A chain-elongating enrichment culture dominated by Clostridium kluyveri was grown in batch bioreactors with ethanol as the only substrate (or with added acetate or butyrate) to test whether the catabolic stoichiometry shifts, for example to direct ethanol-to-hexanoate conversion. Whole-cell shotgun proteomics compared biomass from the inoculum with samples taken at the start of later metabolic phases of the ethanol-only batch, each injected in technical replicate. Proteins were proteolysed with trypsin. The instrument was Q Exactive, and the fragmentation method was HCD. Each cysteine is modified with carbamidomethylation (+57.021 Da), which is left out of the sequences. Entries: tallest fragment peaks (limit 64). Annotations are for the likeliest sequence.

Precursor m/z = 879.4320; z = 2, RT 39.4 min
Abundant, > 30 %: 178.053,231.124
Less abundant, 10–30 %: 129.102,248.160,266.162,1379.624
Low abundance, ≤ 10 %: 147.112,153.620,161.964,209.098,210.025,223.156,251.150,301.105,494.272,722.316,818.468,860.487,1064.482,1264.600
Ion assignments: 129.102 y1-H2O | 147.112 y1 | 248.160 y2 | 266.162 b2 | 494.272 b4 | 722.316 y6 | 1064.482 y9 | 1264.600 y11 | 1379.624 y12
Interpretation: KHIDSINDITEEDTK 0.99
Modifications: none